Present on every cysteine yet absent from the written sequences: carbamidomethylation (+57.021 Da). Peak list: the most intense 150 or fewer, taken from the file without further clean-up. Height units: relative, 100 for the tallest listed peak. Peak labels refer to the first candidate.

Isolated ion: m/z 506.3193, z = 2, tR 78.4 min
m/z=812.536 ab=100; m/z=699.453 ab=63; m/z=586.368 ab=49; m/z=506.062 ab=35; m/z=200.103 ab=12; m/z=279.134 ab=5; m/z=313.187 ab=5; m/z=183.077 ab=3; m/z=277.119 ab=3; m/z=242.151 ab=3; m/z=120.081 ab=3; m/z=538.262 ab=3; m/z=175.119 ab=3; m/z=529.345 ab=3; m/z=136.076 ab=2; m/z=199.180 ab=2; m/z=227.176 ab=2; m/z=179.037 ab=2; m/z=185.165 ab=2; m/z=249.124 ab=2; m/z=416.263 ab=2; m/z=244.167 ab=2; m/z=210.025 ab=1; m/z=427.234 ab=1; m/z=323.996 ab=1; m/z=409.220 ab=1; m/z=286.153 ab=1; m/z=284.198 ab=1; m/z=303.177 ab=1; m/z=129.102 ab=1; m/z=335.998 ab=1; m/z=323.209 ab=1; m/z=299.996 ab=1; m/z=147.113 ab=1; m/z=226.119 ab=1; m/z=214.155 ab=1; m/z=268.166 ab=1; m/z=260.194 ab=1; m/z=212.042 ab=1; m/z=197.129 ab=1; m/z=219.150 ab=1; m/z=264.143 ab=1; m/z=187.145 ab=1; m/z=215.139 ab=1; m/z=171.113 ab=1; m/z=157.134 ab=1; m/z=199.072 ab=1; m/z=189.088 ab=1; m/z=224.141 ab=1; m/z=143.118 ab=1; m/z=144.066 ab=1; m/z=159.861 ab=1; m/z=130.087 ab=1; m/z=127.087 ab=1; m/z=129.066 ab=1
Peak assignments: int. LG-CO 143.118, int. LG 171.113, y1 175.119, b2-NH3 183.077, int. LL-CO 199.180, b2 200.103, int. QL-CO 214.155, int. LL 227.176, int. QL 242.151, int. LLG 284.198, y2-NH3 286.153, y2 303.177, b3 313.187, y3 416.263, y4 529.345, y5 586.368, y6 699.453, y7 812.536
Peptide candidates:
#1 AQLLGLIQR [0.99]
Modified residues: none | Elemental formula: C45H82N14O12 | Calculated mass: 1010.6237 Da | Matched intensity: 77% | Bonds covered: 7 of 8 | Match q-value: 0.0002 | Species: Homo sapiens | Measured neutral mass: 1010.624 Da | Residues the ladder does not order: A1-Q2

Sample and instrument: Organism: Homo sapiens. Sample conditions: clinical group: ovarian cancer metastasis; extract: ECM enrichment, urea solubilization, trypsin digest. The digestion used trypsin. Acquired on Q Exactive.